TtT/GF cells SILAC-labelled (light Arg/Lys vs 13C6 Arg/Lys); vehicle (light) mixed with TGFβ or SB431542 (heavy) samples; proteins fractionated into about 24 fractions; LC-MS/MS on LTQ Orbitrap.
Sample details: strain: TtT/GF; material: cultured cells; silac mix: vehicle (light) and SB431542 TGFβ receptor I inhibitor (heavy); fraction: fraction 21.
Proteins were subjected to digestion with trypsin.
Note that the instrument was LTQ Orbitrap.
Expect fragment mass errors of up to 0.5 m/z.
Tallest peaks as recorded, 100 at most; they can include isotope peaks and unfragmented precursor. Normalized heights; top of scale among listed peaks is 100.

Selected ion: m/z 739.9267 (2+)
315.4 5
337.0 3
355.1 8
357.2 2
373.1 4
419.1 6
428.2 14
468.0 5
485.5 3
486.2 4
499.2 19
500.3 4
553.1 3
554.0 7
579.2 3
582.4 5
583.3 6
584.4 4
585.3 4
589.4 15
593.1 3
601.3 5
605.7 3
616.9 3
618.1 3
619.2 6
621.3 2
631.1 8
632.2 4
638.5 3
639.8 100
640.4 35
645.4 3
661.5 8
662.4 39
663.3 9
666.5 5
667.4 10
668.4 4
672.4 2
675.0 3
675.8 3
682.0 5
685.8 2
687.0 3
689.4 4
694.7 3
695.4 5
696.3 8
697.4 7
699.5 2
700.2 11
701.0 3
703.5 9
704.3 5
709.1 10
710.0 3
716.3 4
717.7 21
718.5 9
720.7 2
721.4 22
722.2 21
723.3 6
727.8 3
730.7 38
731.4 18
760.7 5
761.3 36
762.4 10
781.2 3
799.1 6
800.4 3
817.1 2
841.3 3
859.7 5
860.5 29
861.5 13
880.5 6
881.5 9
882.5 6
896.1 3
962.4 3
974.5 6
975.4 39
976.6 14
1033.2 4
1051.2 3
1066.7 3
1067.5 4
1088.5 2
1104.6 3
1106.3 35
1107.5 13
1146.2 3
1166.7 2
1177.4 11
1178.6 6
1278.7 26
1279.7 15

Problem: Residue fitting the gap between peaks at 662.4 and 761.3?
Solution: Gap: 98.9 | Match: valine (V) | Residue mass: 99.1

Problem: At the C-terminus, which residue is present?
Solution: Arginine [R].

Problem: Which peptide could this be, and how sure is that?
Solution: TVTAMDVVYALK[+6.0201]R[+6.0201]
Confidence: 99%

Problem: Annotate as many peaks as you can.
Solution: 428.2 = y3, 499.2 = y4, 662.4 = y5, 761.3 = y6, 860.5 = y7, 975.4 = y8, 1106.3 = y9, 1177.4 = y10, 589.4 = y10++, 1278.7 = y11, 639.8 = y11++, 373.1 = b4, 619.2 = b6, 355.1 = b4-H2O, 486.2 = b5-H2O, 700.2 = b7-H2O, 962.4 = b9-H2O, 730.7 = parent-H2O++, 500.3 = y4 M+1, 663.3 = y5 M+1, 701.0 = b7-H2O M+1, 762.4 = y6 M+1, 861.5 = y7 M+1, 976.6 = y8 M+1, 1178.6 = y10 M+1, 1279.7 = y11 M+1